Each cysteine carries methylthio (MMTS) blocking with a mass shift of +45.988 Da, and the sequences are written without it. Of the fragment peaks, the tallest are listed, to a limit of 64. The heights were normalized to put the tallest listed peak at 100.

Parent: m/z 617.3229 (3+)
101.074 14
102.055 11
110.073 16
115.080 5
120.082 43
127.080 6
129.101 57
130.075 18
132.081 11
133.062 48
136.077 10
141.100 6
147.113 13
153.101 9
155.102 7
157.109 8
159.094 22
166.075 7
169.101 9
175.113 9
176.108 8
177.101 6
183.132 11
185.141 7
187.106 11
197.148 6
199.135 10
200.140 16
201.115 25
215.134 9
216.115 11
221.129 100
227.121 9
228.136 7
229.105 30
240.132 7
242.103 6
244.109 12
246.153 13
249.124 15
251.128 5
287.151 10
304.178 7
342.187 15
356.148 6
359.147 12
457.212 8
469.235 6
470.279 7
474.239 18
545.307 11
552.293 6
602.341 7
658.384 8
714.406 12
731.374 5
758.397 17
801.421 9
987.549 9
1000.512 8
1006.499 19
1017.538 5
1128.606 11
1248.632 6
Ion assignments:
133.062 y(1) +N
474.239 y(4) +PML
602.341 y(5) +K
731.374 y(6) +E
801.421 y(13)(2+)
249.124 b(2) +TF
552.293 b(4) +FR
1006.499 b(8)
1248.632 b(10) +LE
228.136 y(2)-H2O
457.212 y(4)-NH3
221.129 a(2)
342.187 int. PML
470.279 int. KPML
102.055 imm(E)
120.082 imm(F)
Ranked matches:
1. TFFRPLEDLEKPMLN, very high
Mods: none | Molecular formula: C85H132N20O24S | Precursor mass error: +1.3 ppm | Intensity explained: 37% | Backbone bonds with an ion: 7 of 14 | Order not shown by the fragments: T1-F2, F3-R4, P5-D8, P12-L14

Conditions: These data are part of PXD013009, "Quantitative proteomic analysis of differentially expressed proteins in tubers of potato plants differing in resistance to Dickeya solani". The specimen is from Solanum tuberosum. Experimental condition: material: tuber tissue. Digestion protease: trypsin. The instrument in this experiment was Q Exactive.